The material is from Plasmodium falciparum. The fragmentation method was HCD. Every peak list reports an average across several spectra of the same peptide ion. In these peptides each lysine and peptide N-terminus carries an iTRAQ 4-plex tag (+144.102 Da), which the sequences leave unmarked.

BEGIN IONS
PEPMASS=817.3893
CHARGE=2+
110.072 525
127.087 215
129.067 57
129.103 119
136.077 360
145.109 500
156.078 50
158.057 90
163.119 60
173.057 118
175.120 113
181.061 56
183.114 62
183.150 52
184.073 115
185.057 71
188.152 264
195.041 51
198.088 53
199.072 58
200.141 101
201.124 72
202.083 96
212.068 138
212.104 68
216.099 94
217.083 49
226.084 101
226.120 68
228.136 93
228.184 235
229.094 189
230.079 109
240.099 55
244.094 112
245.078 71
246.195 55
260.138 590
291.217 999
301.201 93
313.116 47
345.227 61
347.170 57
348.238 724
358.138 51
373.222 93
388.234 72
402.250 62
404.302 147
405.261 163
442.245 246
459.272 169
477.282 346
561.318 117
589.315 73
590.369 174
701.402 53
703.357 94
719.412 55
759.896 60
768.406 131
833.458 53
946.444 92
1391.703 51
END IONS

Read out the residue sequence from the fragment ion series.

The uncharged mass of the precursor at m/z 817.3893 (2+) is 1632.764 Da.

y series, reading in from the C-terminus, initial value water plus a proton (19.018):
y1 291.217: +272.199 = K(+144.10)
y2 348.238: +57.021 = G
y3 477.282: +129.044 = E
y4 590.369: +113.087 = L/I
y5 719.412: +129.043 = E
y6 833.458: +114.046 = N
Delta mass, final y ion to intact peptide (MH+): 800.31 = a gap that this step does not resolve

b series, read from the N-terminus, starting from a proton (1.007):
b1 260.138: +259.131 = D with the terminal +144.10
b2 373.222: +113.084 = L/I

Joining the ladders at b 373.222 and y 833.458: 428.10 = a gap that this step does not resolve

What the steps support is DL[428.10]NELEGK; they leave the rest open. Leu and Ile weigh the same, so both are written L.

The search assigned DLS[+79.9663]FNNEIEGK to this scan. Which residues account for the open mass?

S[+79.9663]FN weighs 428.110, for the gap of 428.10.
Peptide mass: 1632.764 Da (calculated).

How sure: secure
Interpreted peaks: 145.109 is intact tag, 216.099 is internal NE-CO, 226.084 is internal NE-H2O, 229.094 is internal NN, 244.094 is internal NE, 260.138 is b1, 291.217 is y1, 345.227 is a2, 348.238 is y2, 358.138 is internal NNE, 373.222 is b2, 442.245 is b3-H3PO4, 459.272 is y3-H2O, 477.282 is y3, 589.315 is b4-H3PO4, 590.369 is y4, 701.402 is y5-H2O, 703.357 is b5-H3PO4, 719.412 is y5, 768.406 is precursor-H3PO4²⁺, 833.458 is y6, 946.444 is b7-H3PO4